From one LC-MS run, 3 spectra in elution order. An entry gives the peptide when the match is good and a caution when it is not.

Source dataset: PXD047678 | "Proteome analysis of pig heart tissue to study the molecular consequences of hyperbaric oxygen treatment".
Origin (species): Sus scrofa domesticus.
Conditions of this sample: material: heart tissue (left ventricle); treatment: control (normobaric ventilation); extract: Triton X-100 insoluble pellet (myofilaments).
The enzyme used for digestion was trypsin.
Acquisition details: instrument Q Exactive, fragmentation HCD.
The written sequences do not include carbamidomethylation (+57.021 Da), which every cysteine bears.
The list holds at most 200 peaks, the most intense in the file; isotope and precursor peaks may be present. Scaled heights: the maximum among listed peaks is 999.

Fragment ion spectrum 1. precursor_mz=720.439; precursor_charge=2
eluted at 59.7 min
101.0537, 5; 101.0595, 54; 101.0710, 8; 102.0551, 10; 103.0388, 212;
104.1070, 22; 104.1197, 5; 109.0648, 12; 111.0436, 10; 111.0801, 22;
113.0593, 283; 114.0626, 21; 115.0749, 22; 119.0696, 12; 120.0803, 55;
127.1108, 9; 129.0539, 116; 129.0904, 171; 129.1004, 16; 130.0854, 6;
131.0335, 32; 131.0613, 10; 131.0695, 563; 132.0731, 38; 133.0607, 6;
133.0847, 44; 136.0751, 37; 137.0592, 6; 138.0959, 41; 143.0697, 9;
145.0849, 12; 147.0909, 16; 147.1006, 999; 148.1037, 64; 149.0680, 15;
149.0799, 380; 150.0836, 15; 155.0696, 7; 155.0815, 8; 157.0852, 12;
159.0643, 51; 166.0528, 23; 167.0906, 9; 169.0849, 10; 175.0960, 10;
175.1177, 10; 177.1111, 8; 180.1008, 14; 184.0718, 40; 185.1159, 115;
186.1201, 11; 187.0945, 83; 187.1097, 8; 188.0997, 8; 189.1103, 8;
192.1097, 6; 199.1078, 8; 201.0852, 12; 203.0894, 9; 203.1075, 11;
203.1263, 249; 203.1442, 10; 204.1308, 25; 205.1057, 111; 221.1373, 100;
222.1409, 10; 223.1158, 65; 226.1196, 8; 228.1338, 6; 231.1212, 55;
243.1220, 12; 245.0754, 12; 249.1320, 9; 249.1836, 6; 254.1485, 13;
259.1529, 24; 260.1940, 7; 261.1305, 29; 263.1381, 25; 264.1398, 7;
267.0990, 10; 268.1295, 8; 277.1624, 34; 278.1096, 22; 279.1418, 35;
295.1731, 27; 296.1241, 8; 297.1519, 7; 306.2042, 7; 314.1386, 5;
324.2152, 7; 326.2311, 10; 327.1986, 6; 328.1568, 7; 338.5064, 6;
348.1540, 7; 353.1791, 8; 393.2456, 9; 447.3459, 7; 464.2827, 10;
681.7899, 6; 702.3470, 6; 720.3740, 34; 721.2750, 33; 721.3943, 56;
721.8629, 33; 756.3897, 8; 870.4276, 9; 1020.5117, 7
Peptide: none found

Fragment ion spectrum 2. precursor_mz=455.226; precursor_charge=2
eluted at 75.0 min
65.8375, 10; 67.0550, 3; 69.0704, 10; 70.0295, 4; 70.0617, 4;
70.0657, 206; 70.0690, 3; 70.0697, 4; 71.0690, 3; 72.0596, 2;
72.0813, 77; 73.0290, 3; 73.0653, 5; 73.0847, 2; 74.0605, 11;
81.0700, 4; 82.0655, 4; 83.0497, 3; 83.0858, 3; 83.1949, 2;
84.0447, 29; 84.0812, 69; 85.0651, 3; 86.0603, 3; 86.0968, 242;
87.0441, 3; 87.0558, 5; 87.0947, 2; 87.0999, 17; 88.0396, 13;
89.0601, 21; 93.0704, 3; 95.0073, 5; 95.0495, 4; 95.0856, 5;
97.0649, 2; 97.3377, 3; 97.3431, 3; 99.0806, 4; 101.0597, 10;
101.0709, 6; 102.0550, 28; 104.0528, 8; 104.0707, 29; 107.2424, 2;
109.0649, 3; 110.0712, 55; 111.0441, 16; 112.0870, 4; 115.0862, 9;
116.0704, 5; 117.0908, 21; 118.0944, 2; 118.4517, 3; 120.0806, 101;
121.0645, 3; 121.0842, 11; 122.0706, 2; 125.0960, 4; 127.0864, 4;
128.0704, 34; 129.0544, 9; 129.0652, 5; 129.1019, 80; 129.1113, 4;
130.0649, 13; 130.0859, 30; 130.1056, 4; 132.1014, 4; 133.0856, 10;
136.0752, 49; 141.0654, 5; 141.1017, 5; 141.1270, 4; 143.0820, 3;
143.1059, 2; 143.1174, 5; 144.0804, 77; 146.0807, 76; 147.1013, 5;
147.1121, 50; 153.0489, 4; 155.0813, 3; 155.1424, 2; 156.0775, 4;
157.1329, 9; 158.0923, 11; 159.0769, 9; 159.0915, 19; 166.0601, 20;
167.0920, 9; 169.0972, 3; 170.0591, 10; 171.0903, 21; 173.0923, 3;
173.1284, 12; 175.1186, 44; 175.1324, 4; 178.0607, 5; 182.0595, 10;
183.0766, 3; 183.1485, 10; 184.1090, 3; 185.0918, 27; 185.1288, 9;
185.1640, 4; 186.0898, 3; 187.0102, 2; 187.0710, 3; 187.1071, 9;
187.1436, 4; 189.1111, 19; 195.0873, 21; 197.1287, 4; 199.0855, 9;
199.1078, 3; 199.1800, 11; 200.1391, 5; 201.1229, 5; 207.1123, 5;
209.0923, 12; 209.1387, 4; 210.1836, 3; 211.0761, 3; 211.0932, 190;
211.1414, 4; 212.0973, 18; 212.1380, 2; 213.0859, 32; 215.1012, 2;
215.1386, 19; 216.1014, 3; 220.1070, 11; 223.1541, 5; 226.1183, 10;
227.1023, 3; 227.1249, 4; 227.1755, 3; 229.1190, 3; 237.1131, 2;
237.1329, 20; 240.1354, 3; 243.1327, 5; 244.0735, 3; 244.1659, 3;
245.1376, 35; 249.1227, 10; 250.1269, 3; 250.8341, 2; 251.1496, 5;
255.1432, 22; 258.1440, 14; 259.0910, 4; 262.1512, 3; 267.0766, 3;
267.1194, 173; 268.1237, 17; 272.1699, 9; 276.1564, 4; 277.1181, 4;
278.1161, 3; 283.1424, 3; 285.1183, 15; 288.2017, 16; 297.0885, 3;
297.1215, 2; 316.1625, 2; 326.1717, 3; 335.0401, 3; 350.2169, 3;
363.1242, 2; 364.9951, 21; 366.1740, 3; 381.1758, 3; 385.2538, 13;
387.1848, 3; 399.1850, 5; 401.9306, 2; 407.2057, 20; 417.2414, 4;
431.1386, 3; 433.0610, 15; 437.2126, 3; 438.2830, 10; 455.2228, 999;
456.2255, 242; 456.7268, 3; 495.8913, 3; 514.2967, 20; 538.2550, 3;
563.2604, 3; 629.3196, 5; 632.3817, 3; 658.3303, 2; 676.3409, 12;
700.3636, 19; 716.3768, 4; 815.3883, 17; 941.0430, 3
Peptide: no peptide assigned

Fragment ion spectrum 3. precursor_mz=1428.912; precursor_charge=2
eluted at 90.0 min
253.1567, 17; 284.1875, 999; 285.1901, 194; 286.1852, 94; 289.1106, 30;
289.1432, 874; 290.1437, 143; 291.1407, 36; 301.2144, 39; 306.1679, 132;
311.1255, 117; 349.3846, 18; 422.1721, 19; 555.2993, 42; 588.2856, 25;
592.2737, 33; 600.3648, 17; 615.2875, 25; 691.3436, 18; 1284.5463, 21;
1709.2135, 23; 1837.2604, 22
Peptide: unidentified